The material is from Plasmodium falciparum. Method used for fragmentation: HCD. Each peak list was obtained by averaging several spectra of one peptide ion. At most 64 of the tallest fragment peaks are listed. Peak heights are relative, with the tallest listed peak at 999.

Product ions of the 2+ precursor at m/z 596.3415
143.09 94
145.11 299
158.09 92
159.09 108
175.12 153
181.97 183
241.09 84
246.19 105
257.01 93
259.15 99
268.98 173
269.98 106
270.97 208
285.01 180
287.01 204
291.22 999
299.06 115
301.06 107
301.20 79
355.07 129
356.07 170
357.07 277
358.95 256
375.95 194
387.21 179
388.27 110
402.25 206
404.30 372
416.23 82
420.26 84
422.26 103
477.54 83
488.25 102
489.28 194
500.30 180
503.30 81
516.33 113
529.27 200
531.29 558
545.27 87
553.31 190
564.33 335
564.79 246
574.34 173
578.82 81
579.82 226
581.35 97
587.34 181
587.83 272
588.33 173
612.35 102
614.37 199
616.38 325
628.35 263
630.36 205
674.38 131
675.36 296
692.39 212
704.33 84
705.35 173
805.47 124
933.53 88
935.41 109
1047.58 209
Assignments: 291.22 is y1; 404.30 is y2; 564.33 is y3; 692.39 is y4; 805.47 is y5; 933.53 is y6; 259.15 is b1; 387.21 is b2; 500.30 is b3; 628.35 is b4; 674.38 is y4-H2O; 675.36 is y4-NH3; 587.34 is parent-H2O 2+; 587.83 is parent-NH3 2+; 145.11 is cleaved tag; 588.33 is parent-NH3 2+ M+1
Assignment: [iTRAQ4plex]-NQIQC[Carbamidomethyl]LK[iTRAQ4plex] [99%]
Modifications: an iTRAQ 4-plex tag on the N-terminus, carbamidomethylation on C5 and an iTRAQ 4-plex tag on K7
Formula: C45[13C]6H90N14[15N]2O14S
Monoisotopic mass: 1190.6685 Da
Matched intensity: 36%
Bond coverage: 6 of 6
Order not shown by the fragments: none